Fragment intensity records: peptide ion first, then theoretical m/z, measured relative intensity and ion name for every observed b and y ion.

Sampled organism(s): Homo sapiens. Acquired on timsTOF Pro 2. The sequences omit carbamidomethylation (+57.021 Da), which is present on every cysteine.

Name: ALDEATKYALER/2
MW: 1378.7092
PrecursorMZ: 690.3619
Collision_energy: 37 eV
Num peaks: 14
300.155 493 b3+
417.246 533 y3+
429.198 320 b4+
488.283 879 y4+
500.235 306 b5+
601.283 639 b6+
651.346 773 y5+
729.378 786 b7+
779.441 639 y6+
880.489 999 y7+
892.441 559 b8+
951.526 946 y8+
1080.568 400 y9+
1195.595 306 y10+

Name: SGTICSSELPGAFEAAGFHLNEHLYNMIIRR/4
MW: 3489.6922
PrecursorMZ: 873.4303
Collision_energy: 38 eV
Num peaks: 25
145.061 819 b2+
359.193 290 b4+
483.271 979 y7++
519.223 450 b5+
608.343 310 y9++
693.287 110 b7+
822.330 100 b8+
854.957 330 y13++
928.491 440 y14++
935.414 460 b9+
957.002 110 y15++
965.535 240 y7+
992.520 330 y16++
1028.039 100 y17++
1078.619 240 y8+
1092.560 110 y18++
1166.094 290 y19++
1201.613 200 y20++
1207.047 999 b23++
1230.124 100 y21++
1278.650 569 y22++
1307.594 120 b13+
1335.192 420 y23++
1443.229 420 y25++
1486.745 270 y26++

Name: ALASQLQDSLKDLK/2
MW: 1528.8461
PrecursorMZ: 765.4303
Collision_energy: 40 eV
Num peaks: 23
185.128 644 b2+
256.166 821 b3+
260.197 801 y2+
343.198 396 b4+
375.224 664 y3+
471.256 446 b5+
503.319 679 y4+
584.340 999 b6+
616.403 380 y5+
703.435 760 y6+
712.399 188 b7+
818.462 573 y7+
827.426 274 b8+
914.458 198 b9+
946.520 872 y8+
1027.542 340 b10+
1059.604 979 y9+
1155.637 203 b11+
1187.663 700 y10+
1270.664 893 b12+
1274.695 573 y11+
1345.732 421 y12+
1383.748 223 b13+

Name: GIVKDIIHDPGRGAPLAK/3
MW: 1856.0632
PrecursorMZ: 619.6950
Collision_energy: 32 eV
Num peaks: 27
218.150 298 y2+
270.181 364 b3+
385.238 348 y8++
428.287 359 y4+
433.764 999 y9++
438.769 441 b8++
491.277 72 y10++
496.282 320 b9++
513.303 420 b5+
559.807 420 y11++
616.349 232 y12++
626.387 315 b6+
651.370 337 b12++
672.891 61 y13++
715.399 237 b14++
730.404 315 y14++
739.471 232 b7+
794.452 188 y15++
820.468 281 b16++
843.986 61 y16++
855.986 287 b17++
866.521 679 y9+
876.530 149 b8+
981.548 61 y10+
991.557 331 b9+
1118.607 149 y11+
1429.791 132 b14+

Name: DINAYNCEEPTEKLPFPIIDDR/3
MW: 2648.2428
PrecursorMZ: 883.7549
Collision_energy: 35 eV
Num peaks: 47
229.118 114 b2+
290.146 133 y2+
343.161 804 b3+
364.701 308 y6++
405.173 64 y3+
414.198 999 b4+
438.235 123 y7++
486.761 343 y8++
518.257 195 y4+
543.303 17 y9++
577.262 409 b5+
607.351 119 y10++
631.341 81 y5+
671.872 130 y11++
691.305 130 b6+
722.396 148 y12++
728.394 360 y6+
770.922 360 y13++
782.833 86 b13++
835.443 101 y14++
839.375 146 b14++
851.335 19 b7+
875.462 101 y7+
887.901 86 b15++
899.965 98 y15++
961.435 104 b16++
972.515 698 y8+
979.980 346 y16++
980.378 71 b8+
1009.962 118 b17++
1037.001 587 y17++
1066.504 44 b18++
1085.599 54 y9+
1109.420 153 b9+
1118.533 634 y18++
1123.046 103 b19++
1154.052 358 y19++
1206.473 37 b10+
1211.073 461 y20++
1213.694 17 y10+
1307.521 20 b11+
1342.737 42 y11+
1436.563 113 b12+
1540.837 94 y13+
1564.658 19 b13+
1669.880 76 y14+
1677.742 50 b14+

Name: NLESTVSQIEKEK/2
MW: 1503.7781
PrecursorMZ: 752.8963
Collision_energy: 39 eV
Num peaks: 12
228.134 97 b2+
357.177 776 b3+
404.250 349 y3+
444.209 291 b4+
533.293 320 y4+
644.325 446 b6+
646.377 136 y5+
861.468 601 y7+
960.536 271 y8+
1061.584 999 y9+
1148.616 611 y10+
1277.658 514 y11+

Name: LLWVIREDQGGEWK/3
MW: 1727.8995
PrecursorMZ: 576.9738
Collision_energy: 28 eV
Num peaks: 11
333.192 730 y2+
413.255 965 b3+
552.757 763 y9++
576.278 292 y5+
577.322 494 b9++
609.299 606 y10++
658.833 786 y11++
704.336 112 y6+
751.873 999 y12++
808.415 965 y13++
819.363 236 y7+

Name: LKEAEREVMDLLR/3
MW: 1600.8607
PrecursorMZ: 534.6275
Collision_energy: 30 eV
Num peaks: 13
364.208 537 b6++
371.229 524 b3+
401.287 974 y3+
442.266 162 b4+
516.287 387 y8++
516.314 287 y4+
580.808 262 y9++
616.327 674 y10++
647.354 362 y5+
680.848 275 y11++
744.896 999 y12++
746.423 312 y6+
1201.588 300 b10+